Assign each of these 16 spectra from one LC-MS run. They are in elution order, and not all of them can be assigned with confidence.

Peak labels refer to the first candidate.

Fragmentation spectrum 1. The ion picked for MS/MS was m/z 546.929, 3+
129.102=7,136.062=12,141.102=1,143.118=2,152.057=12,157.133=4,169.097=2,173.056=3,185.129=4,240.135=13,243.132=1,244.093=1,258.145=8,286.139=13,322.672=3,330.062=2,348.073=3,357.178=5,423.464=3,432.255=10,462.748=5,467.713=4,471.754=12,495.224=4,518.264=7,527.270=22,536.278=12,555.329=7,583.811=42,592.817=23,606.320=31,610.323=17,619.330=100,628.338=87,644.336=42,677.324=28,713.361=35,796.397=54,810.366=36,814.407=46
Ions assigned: 432.255: y3 +REK; 644.336: y5 +PD; 322.672: y5++; 677.324: y11++; 173.056: b2 +DG; 286.139: b3 +L; 357.178: b4 +A; 129.102: y1-H2O; 713.361: y6-H3PO4; 814.407: y7-H3PO4; 471.754: y8-H3PO4++; 536.278: y9-H3PO4++; 592.817: y10-H3PO4++; 628.338: y11-H3PO4++; 258.145: a3; 157.133: int LA-CO; 185.129: int LA; 243.132: int LE
Suggested sequence: DGLALEKTS[+79.9663]PDREK
How sure: 0.98
PTMs: phosphorylation on S9; Organism: Mus musculus; Precursor neutral mass: 1637.765 Da

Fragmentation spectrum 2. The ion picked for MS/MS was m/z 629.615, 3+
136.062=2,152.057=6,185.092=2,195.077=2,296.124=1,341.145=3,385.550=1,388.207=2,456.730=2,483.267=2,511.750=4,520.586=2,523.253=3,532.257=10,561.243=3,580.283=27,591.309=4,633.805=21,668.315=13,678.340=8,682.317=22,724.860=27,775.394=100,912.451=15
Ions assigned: 591.309: y5; 678.340: y6 +S; 775.394: y7 +P; 912.451: y8 +H; 456.730: y8++; 633.805: y11++ +PEQ; 341.145: b3 +DPQ; 511.750: y9-H2O++; 668.315: y12-H3PO4++; 724.860: y13-H3PO4++; 195.077: b2-H2O; 523.253: b5-H3PO4; 185.092: a2
Suggested sequence: DPQLS[+79.9663]PEQHPSSLSER
How sure: 0.90
PTMs: phosphorylation on S5; Organism: Mus musculus; Precursor neutral mass: 1885.823 Da

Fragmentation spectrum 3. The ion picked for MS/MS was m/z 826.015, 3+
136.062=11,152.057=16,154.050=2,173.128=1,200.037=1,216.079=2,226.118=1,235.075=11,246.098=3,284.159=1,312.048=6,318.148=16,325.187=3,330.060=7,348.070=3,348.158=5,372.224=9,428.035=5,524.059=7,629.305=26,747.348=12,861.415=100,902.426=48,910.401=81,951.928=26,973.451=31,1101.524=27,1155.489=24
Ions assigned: 372.224: y3 +PQK; 629.305: y5 +PC[+57.0215]; 1155.489: y10; 910.401: y16++; 235.075: b2 +SM[+15.9949]; 348.158: b3 +L; 861.415: y16-H3PO4++; 951.928: y17-H3PO4++; 284.159: b3-CH4SO; 226.118: int PQ
Suggested sequence: SM[+15.9949]LQT[+79.9663]PPDQNLSGSKS[+79.9663]PC[+57.0215]PQK
How sure: 0.65
Next best: SM[+15.9949]LQT[+79.9663]PPDQNLSGS[+79.9663]KSPC[+57.0215]PQK, 0.15; SM[+15.9949]LQT[+79.9663]PPDQNLS[+79.9663]GSKSPC[+57.0215]PQK, 0.10
Organism: Mus musculus; Precursor neutral mass: 2475.023 Da

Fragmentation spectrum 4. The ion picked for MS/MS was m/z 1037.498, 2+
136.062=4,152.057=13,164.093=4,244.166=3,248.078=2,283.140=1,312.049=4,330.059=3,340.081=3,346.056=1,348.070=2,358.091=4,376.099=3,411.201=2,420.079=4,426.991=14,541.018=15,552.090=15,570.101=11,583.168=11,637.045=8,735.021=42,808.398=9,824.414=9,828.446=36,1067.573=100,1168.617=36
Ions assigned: 244.166: y2 +PK; 828.446: y8; 1067.573: y11 +PAA; 1168.617: y12 +T; 283.140: b4-H2O; 411.201: b6-H2O; 808.398: b11-H3PO4
Suggested sequence: AASAAGAS[+79.9663]PAATPAAPESGTIPK
How sure: 0.55
Precursor neutral mass: 2072.981 Da

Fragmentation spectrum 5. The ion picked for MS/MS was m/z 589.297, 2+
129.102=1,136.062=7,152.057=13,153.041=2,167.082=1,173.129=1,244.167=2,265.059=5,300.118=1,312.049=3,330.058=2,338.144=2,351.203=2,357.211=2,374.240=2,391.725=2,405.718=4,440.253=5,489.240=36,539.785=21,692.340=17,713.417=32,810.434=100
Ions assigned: 374.240: y3 +NLK; 713.417: y6 +PEL; 357.211: y6++; 489.240: y8++ +PS[+79.9663]; 129.102: y1-H2O; 391.725: y7-H3PO4++; 440.253: y8-H3PO4++; 173.129: a2
Suggested sequence: ISPS[+79.9663]PELNLK
How sure: 0.90
PTMs: phosphorylation on S4; Precursor neutral mass: 1176.579 Da

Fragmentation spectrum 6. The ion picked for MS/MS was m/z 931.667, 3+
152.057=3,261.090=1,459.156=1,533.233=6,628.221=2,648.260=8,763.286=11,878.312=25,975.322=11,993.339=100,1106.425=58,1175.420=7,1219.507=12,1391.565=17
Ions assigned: 533.233: y4; 648.260: y5 +D; 763.286: y6 +D; 878.312: y7 +D; 993.339: y8 +D; 1106.425: y9 +L; 1219.507: y10 +L; 1391.565: y12 +GD; 261.090: b2 +ME; 459.156: b4-H3PO4; 1175.420: b12-H3PO4
Suggested sequence: MES[+79.9663]EAGADDSAEEGDLLDDDDNEDR
How sure: 0.55
Next best: MESEAGADDS[+79.9663]AEEGDLLDDDDNEDR, 0.45
Organism: Mus musculus; Precursor neutral mass: 2791.979 Da

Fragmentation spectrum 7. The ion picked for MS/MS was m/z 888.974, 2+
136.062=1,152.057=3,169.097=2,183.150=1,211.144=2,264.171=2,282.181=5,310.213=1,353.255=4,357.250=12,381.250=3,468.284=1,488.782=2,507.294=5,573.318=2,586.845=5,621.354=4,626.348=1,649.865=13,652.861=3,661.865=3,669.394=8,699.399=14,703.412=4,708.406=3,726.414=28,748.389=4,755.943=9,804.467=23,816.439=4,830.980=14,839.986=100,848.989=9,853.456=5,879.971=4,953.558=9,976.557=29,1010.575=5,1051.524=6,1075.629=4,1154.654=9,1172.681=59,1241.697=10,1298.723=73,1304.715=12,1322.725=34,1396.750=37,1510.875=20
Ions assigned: 357.250: y3 +PLK; 669.394: y6 +PSQ; 726.414: y7 +G; 976.557: y9 +HL; 488.782: y9++; 1075.629: y10 +V; 1172.681: y11 +P; 586.845: y11++; 748.389: y14++ +VGS[+79.9663]; 853.456: y16++ +PL; 169.097: b2 +AP; 282.181: b3 +L; 381.250: b4 +V; 468.284: y4-NH3; 708.406: y7-H2O; 1241.697: y12-H3PO4; 621.354: y12-H3PO4++; 1298.723: y13-H3PO4; 649.865: y13-H3PO4++; 699.399: y14-H3PO4++; 1510.875: y15-H3PO4; 755.943: y15-H3PO4++; 804.467: y16-H3PO4++; 264.171: b3-H2O; 507.294: b6-H3PO4; 703.412: b8-H3PO4; 953.558: b10-H3PO4; 1010.575: b11-H3PO4; 1322.725: b14-H3PO4; 661.865: b14-H3PO4++; 353.255: a4; 839.986: prec-H3PO4++; 879.971: prec-H2O++; 183.150: int PL-CO; 211.144: int PL; 310.213: int PLV
Suggested sequence: APLVGS[+79.9663]PVHLGPSQPLK
How sure: 0.99
PTMs: phosphorylation on S6; Organism: Mus musculus; Precursor neutral mass: 1775.933 Da

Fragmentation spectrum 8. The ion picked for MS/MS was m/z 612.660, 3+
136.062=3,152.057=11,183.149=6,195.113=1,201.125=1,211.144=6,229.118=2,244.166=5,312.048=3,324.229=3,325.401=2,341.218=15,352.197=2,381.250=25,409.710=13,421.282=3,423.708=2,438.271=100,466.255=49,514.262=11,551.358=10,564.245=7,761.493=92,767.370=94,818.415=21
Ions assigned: 244.166: y2 +PK; 341.218: y3 +P; 438.271: y4 +P; 551.358: y5 +L; 761.493: y7 +PL; 381.250: y7++; 229.118: b2 +LD; 514.262: b4 +ER; 767.370: b7-H3PO4; 201.125: a2; 183.149: int PI-CO; 195.113: int PP; 211.144: int PI; 324.229: int IPL; 421.282: int PIPL
Suggested sequence: LDERPSS[+79.9663]PIPLLPPPK
How sure: 0.75
Next best: LDERPS[+79.9663]SPIPLLPPPK, 0.20
Precursor neutral mass: 1834.958 Da

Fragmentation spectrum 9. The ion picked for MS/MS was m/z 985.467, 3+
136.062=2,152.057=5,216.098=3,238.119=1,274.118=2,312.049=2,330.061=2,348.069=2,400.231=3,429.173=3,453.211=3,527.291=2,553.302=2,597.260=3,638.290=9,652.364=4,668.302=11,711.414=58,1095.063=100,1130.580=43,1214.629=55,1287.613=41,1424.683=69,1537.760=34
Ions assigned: 400.231: y3 +PQR; 711.414: y6 +PTL; 1287.613: y12; 1424.683: y13 +H; 1537.760: y14 +I; 1095.063: y20++; 1130.580: y21++ +A; 1214.629: y23++ +PA; 216.098: b2 +SQ; 429.173: b5-H3PO4; 597.260: b7-H3PO4; 668.302: b8-H3PO4; 553.302: int PVEQV; 652.364: int PVEQVV
Suggested sequence: SQSGS[+79.9663]PAAPVEQVVIHTDTSGDPTLPQR
How sure: 0.60
Next best: SQS[+79.9663]GSPAAPVEQVVIHTDTSGDPTLPQR, 0.30
Organism: Mus musculus; Precursor neutral mass: 2953.379 Da

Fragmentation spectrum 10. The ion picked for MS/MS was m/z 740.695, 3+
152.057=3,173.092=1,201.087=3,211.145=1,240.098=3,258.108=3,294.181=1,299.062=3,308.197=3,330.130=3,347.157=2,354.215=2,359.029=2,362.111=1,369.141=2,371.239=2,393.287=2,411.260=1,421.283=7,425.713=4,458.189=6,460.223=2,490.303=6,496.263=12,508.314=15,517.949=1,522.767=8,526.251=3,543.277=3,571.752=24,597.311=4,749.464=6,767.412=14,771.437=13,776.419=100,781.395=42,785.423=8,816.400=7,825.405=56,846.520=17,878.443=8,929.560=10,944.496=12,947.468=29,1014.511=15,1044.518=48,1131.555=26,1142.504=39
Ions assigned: 496.263: y4; 597.311: y5 +T; 781.395: y7 +PS; 1142.504: y10 +PPS[+79.9663]; 571.752: y10++; 825.405: y15++; 201.087: b2 +AE; 330.130: b3 +E; 458.189: b4 +Q; 425.713: y8-H3PO4++; 947.468: y9-H3PO4; 1044.518: y10-H3PO4; 522.767: y10-H3PO4++; 1131.555: y11-H3PO4; 776.419: y15-H3PO4++; 816.400: y15-H2O++; 173.092: a2; 211.145: int LP; 240.098: int EQ-H2O; 258.108: int EQ; 308.197: int LPP; 362.111: int PPS[+79.9663]; 411.260: int PLLS; 421.283: int LPPL; 508.314: int PPLLS
Suggested sequence: AEEQLPPLLSPPS[+79.9663]PSTPHSR
How sure: 0.99
PTMs: phosphorylation on S13; Precursor neutral mass: 2219.063 Da

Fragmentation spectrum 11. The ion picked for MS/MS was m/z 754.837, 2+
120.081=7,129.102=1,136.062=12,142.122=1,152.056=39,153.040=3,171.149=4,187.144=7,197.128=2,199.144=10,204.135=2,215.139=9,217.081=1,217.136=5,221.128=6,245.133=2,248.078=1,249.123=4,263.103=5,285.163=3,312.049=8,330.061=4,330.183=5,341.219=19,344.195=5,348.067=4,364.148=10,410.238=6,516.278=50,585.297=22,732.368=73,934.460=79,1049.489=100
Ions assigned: 204.135: y2 +GK; 516.278: y5 +PNT; 215.139: b2 +LT; 129.102: y1-H2O; 585.297: y6-H3PO4; 732.368: y7-H3PO4; 934.460: y9-H3PO4; 1049.489: y10-H3PO4; 197.128: b2-H2O; 344.195: b3-H2O; 187.144: a2; 217.081: int DT; 221.128: int TF-CO; 249.123: int TF; 263.103: int FD; 364.148: int TFD; 120.081: F immonium
Suggested sequence: LTFDTTFS[+79.9663]PNTGK
How sure: 0.99
PTMs: phosphorylation on S8; Organism: Mus musculus; Precursor neutral mass: 1507.659 Da

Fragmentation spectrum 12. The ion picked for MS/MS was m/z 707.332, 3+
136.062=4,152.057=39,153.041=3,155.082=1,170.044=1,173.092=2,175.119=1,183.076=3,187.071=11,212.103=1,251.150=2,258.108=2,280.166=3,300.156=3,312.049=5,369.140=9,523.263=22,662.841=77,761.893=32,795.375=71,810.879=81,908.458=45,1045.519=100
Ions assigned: 175.119: y1 +R; 795.375: y7; 908.458: y8 +L; 1045.519: y9 +H; 523.263: y9++; 810.879: y14++; 258.108: b3 +EAG; 662.841: y12-H3PO4++; 761.893: y14-H3PO4++; 183.076: b2-H2O; 369.140: b4-H2O; 173.092: a2; 187.071: int GE; 251.150: int LH; 300.156: int GEL
Suggested sequence: EAGELPTS[+79.9663]PLHLFSSANNR
How sure: 0.90
PTMs: phosphorylation on S8; Organism: Mus musculus; Precursor neutral mass: 2118.974 Da

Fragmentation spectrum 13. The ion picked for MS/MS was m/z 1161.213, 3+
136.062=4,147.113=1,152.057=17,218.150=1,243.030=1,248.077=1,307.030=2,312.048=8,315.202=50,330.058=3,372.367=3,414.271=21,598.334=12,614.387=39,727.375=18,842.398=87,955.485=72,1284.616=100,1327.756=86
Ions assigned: 147.113: y1 +K; 218.150: y2 +A; 315.202: y3 +P; 414.271: y4 +V; 614.387: y6 +TV; 1327.756: y13; 598.334: b5; 727.375: b6 +E; 842.398: b7 +D; 955.485: b8 +I; 1284.616: b11 +NNT
Suggested sequence: RAEQIEDINNTGTESAS[+79.9663]EEGDDSLLITVVPAK
How sure: 0.30
Next best: RAEQIEDINNTGTES[+79.9663]ASEEGDDSLLITVVPAK, 0.30; RAEQIEDINNTGTESASEEGDDS[+79.9663]LLITVVPAK, 0.15; RAEQIEDINNTGT[+79.9663]ESASEEGDDSLLITVVPAK, 0.15
Organism: Mus musculus; Precursor neutral mass: 3480.617 Da

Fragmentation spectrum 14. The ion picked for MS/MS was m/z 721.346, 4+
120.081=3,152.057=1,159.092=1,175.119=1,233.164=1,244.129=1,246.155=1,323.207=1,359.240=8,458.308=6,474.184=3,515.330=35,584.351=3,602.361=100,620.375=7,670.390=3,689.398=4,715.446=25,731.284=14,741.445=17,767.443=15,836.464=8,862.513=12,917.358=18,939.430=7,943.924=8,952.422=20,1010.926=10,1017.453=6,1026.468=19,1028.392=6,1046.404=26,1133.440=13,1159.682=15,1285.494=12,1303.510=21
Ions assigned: 175.119: y1 +R; 246.155: y2 +A; 359.240: y3 +I; 458.308: y4 +V; 515.330: y5 +G; 602.361: y6 +S; 715.446: y7 +I; 862.513: y8 +F; 1159.682: y11 +PTV; 741.445: y14++ +PPK; 244.129: b2 +DK; 474.184: b4 +DD; 731.284: b6 +QE; 917.358: b7 +W; 1046.404: b8 +E; 1133.440: b9 +S; 1010.926: b17++; 584.351: y6-H2O; 1028.392: b8-H2O; 1303.510: b11-H3PO4; 323.207: int PPK; 620.375: int PPKPTV; 670.390: int PKPTVF; 120.081: F immonium; 159.092: W immonium
Suggested sequence: DKDDQEWESTS[+79.9663]PPKPTVFISGVIAR
How sure: 0.80
Next best: DKDDQEWES[+79.9663]TSPPKPTVFISGVIAR, 0.10; DKDDQEWEST[+79.9663]SPPKPTVFISGVIAR, 0.10
Organism: Mus musculus; Precursor neutral mass: 2881.355 Da

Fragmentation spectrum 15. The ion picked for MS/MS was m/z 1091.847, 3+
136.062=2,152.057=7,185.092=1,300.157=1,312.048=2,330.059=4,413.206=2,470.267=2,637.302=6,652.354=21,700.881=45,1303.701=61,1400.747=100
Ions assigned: 1303.701: y13; 652.354: y13++; 1400.747: y14 +P; 700.881: y14++; 185.092: b2 +SP; 300.157: int TPT
Suggested sequence: SPGAFDMSGVGGSLAES[+79.9663]VGSPPPAATPTPTPPTR
How sure: 0.20
Next best: SPGAFDMS[+79.9663]GVGGSLAESVGSPPPAATPTPTPPTR, 0.15; SPGAFDMSGVGGS[+79.9663]LAESVGSPPPAATPTPTPPTR, 0.10; S[+79.9663]PGAFDMSGVGGSLAESVGSPPPAATPTPTPPTR, 0.10
Precursor neutral mass: 3272.519 Da

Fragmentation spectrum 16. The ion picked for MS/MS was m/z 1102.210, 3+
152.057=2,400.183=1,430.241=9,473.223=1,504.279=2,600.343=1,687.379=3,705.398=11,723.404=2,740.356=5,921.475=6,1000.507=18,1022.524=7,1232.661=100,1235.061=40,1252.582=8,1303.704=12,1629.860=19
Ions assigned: 430.241: y4; 600.343: y6 +GI; 687.379: y7 +S; 921.475: y9 +SF; 1022.524: y10 +T; 1232.661: y12 +PL; 1303.704: y13 +A; 1629.860: y17
Suggested sequence: VSTS[+79.9663]PVGLPSIDPSGNSPSAAAPLTSFSGIPGTR
How sure: 0.40
Next best: VSTSPVGLPSIDPSGNS[+79.9663]PSAAAPLTSFSGIPGTR, 0.20; VS[+79.9663]TSPVGLPSIDPSGNSPSAAAPLTSFSGIPGTR, 0.10; VSTSPVGLPSIDPS[+79.9663]GNSPSAAAPLTSFSGIPGTR, 0.05
Precursor neutral mass: 3303.608 Da

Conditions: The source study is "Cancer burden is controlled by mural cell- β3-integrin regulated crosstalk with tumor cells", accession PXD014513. Sample: Mus musculus. Recorded for this sample: extract: TiO2 phosphopeptide enrichment. Cleavage enzyme: trypsin. Instrument: Q Exactive Plus.